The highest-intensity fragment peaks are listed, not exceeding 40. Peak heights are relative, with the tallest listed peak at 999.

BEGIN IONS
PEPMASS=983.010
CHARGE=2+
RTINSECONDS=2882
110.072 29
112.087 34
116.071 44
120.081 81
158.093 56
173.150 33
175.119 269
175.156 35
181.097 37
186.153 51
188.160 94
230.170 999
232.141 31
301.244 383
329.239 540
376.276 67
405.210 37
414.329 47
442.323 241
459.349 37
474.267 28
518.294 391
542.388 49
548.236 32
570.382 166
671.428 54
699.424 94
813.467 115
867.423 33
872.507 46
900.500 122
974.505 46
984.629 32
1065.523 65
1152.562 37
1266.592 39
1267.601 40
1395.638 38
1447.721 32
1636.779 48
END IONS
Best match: [TMT6plex]-VLQENSPTFSDLTER
Confidence: 0.99
Could also be: -
Mods: a TMT 6/10/11-plex tag on the N-terminus | Molecular formula: C82[13C]4H138N21[15N]O30 | Calculated monoisotopic mass: 1964.0054 Da
Interpreted peaks: immonium R-NH3 112.087, immonium F 120.081, y1-NH3 158.093, y1 175.119, whole tag 230.170, a1 301.244, b1 329.239, y3 405.210, a2 414.329, b2 442.323, y4 518.294, a3 542.388, int(PTFSD) 548.236, b3 570.382, a4 671.428, b4 699.424, b5 813.467, y7 867.423, a6 872.507, b6 900.500, prec-NH3²⁺ 974.505, y9 1065.523, y10 1152.562, y11 1266.592, y11 isotope 1267.601, y12 1395.638, b11 1447.721, y14 1636.779

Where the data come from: Species: Mus musculus. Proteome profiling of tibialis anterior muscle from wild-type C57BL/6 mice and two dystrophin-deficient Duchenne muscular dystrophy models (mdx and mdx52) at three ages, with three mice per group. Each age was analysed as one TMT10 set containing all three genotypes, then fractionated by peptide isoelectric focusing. Sample details: strain: C57BL/6 background; material: tibialis anterior muscle; health: mixed: healthy and Duchenne muscular dystrophy models; multiplexed genotypes: wild type, mdx, mdx52 (3 mice each); fraction: IEF fraction 24. Digestion was done with trypsin. Instrument used: Q Exactive. Fragmentation used: HCD.